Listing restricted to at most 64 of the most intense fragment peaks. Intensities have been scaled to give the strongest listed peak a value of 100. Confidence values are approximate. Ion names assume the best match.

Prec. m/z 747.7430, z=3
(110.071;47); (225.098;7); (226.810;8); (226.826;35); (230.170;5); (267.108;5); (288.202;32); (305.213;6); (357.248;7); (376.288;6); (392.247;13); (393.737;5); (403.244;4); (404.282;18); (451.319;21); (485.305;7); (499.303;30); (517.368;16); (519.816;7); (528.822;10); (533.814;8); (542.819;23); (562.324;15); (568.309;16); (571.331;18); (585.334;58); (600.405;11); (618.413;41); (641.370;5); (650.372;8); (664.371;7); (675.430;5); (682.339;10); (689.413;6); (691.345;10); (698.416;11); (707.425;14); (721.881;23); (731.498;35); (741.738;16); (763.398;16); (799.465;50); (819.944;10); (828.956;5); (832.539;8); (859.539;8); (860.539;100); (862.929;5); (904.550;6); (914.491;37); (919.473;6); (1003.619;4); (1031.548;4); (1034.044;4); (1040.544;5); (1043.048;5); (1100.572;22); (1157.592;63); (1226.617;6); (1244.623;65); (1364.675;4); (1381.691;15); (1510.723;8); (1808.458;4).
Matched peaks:
  288.20 y2
  585.33 y5
  698.42 y6
  799.47 y7
  914.49 y8
  1100.57 y9
  1157.59 y10
  1244.62 y11
  1381.69 y12
  691.35 y12++
  1510.72 y13
  862.93 y15++
  919.47 y16++
  404.28 b1
  517.37 b2
  618.41 b3
  731.50 b4
  860.54 b5
  499.30 b6++
  542.82 b7++
  571.33 b8++
  664.37 b9++
  721.88 b10++
  568.31 y5-NH3
  1226.62 y11-H2O
  682.34 y12-H2O++
  600.41 b3-H2O
  533.81 b7-H2O++
  562.32 b8-H2O++
  763.40 b11-H2O++
  819.94 b12-H2O++
  376.29 a1
  832.54 a5
  741.74 prec-H2O+++
  225.10 int. HS
  267.11 int. EH
  110.07 H immonium
  305.21 whole tag
Leading candidate: (+304.21)-VLTLEHSGWDTLPAEIR 99%
PTMs: a TMTpro tag on the N-terminus | Chemical formula: C95[13C]7H162N24[15N]2O30 | Calculated mass: 2240.2126 Da | Intensity explained: 81% | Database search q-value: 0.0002 | Protein: Activator of Hsp90 ATPase homologue 1/2-like C-terminal domain-containing protein (Bd1784, Q6MM60) | Location: 102-118 | Neutral mass: 2240.207 Da | Residues the ladder does not order: P13-E15, I16-R17

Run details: organism=Bdellovibrio bacteriovorus HD100. Conditions of this sample: strain: HD100 and K-12 MG1655; material: cell pellet; genotype: wild type; medium: Ca/HEPES buffer. The peptides come from proteins digested with trypsin. Data were collected on Orbitrap Fusion Lumos.